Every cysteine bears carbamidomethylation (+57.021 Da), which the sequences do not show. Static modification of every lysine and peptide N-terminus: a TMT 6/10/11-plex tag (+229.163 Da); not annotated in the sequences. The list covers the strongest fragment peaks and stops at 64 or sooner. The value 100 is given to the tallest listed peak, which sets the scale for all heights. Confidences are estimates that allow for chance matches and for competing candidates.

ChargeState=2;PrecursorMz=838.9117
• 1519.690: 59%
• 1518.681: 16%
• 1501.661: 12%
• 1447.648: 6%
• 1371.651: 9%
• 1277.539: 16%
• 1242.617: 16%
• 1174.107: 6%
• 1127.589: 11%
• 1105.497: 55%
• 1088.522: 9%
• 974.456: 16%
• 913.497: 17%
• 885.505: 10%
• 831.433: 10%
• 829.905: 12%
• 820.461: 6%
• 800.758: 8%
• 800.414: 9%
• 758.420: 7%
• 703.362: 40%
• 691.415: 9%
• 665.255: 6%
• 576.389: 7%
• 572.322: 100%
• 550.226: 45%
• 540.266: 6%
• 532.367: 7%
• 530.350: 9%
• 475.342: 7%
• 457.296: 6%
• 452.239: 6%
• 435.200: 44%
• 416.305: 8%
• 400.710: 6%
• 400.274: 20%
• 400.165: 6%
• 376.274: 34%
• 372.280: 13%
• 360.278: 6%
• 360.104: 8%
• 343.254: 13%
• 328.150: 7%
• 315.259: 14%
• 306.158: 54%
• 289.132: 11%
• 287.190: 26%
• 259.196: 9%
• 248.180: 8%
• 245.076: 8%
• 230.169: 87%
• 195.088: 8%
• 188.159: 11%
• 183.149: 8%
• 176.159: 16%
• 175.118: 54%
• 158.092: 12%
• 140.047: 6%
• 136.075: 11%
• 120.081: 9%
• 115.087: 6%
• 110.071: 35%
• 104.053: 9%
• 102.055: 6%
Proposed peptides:
1) GLGDMPIVDDEMR	secure, 99%
Formula: C67[13C]4H118N17[15N]O24S2 | Bond coverage: 12 of 12 | Measured neutral mass: 1675.809 Da | Stretches of unproven order: none
Fragment ions:
* 102.055 = Imm-E
* 104.053 = Imm-M
* 158.092 = y(1)-NH3+
* 175.118 = y(1)+
* 230.169 = intact tag
* 245.076 = int. DE
* 259.196 = a(1)+
* 287.190 = b(1)+
* 289.132 = y(2)-NH3+
* 306.158 = y(2)+
* 360.104 = int. DDE
* 372.280 = a(2)+
* 400.274 = b(2)+
* 435.200 = y(3)+
* 457.296 = b(3)+
* 540.266 = int. PIVDD
* 550.226 = y(4)+
* 572.322 = b(4)+
* 665.255 = y(5)+
* 703.362 = b(5)+
* 800.414 = b(6)+
* 829.905 = parent-H2O++
* 885.505 = a(7)+
* 913.497 = b(7)+
* 974.456 = y(8)+
* 1105.497 = y(9)+
* 1127.589 = b(9)+
* 1242.617 = b(10)+
* 1277.539 = y(11)+
* 1371.651 = b(11)+

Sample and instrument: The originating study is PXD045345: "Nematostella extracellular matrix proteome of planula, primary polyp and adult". In terms of species, the sample is from Nematostella vectensis. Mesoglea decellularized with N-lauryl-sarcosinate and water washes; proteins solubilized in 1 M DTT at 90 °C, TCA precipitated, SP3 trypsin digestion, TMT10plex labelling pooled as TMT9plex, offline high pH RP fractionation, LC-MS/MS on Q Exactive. Conditions of this sample: material: decellularized mesoglea (extracellular matrix). Protease for the digest: trypsin. Acquisition instrument: Q Exactive.